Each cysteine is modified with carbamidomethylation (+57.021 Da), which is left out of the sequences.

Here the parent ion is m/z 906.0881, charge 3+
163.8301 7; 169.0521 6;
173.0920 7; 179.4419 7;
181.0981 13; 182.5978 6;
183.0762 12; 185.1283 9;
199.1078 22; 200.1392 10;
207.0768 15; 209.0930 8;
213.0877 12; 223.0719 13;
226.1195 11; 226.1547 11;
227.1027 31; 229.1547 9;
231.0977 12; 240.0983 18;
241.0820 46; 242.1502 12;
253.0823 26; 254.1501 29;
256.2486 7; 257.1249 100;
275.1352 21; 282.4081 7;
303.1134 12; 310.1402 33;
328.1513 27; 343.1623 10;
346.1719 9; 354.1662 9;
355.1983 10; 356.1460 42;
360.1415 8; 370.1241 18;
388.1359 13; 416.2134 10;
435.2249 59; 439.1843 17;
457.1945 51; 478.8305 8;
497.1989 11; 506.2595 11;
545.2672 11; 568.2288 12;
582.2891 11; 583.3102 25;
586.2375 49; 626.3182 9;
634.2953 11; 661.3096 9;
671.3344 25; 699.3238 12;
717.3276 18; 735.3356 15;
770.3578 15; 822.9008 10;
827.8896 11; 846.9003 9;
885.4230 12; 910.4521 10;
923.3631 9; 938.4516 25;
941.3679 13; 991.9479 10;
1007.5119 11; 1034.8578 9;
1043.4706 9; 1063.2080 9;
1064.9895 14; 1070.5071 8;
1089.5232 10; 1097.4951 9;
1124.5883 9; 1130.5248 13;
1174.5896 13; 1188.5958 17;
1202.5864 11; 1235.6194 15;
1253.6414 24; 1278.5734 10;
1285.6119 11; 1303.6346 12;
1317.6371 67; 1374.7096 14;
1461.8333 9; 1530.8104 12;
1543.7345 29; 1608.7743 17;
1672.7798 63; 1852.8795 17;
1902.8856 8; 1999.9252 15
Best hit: TAKDAM[Oxidation]TPKEVEPEEPTEEELAQQ
Posterior probability: 0.99
Modifications: oxidation on M6; Elemental formula: C113H182N28O47S; Precursor mass error: -0.3 ppm; Protein: Uncharacterized protein F54F2.9 (F54F2.9, P34454); Organism: Caenorhabditis elegans; Measured neutral mass: 2715.242 Da; Order taken from the database: T1-A2, K3-D4, A5-M6, P8-E10, P13-E14, T17-E18, E20-L21
Fragment assignments:
| m/z | ion |
|---|---|
| 173.0920 | b2+ |
| 257.1249 | y2-H2O+ |
| 275.1352 | y2+ |
| 310.1402 | internal EPT-H2O |
| 328.1513 | internal EPT |
| 346.1719 | y3+ |
| 355.1983 | internal PKE |
| 356.1460 | internal EPE |
| 360.1415 | internal TEE |
| 370.1241 | internal EEE-H2O |
| 388.1359 | internal EEE |
| 416.2134 | b4+ |
| 457.1945 | internal EEPT |
| 545.2672 | b10++ |
| 583.3102 | internal PKEVE |
| 586.2375 | internal PTEEE |
| 634.2953 | b6+ |
| 671.3344 | b7-CH4SO+ |
| 699.3238 | y6-H2O+ |
| 735.3356 | b7+ |
| 827.8896 | b15-H2O++ |
| 885.4230 | b16++ |
| 991.9479 | b18-NH3++ |
| 1064.9895 | b19++ |
| 1089.5232 | b10+ |
| 1188.5958 | b11+ |
| 1253.6414 | b12-CH4SO+ |
| 1285.6119 | b23++ |
| 1317.6371 | b12+ |
| 1543.7345 | b14+ |
| 1608.7743 | b15-CH4SO+ |
| 1672.7798 | b15+ |
| 1852.8795 | b17-H2O+ |
| 1999.9252 | b18+ |

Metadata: This one is from Caenorhabditis elegans. Recorded for this sample: strain: syp-4::ha(ie29); gfp::cosa-1(meIs8); genotype: HA-tagged SYP-4, GFP-tagged COSA-1; material: meiotic nuclei from germline; time: young adult (48 hours after L1); medium: peptone-enriched nematode growth medium with E. coli OP50; treatment: bait: anti-HA antibody (SYP-4::HA); extract: anti-HA immunoprecipitation, in-gel digestion. The protein sample was treated with chymotrypsin for digestion.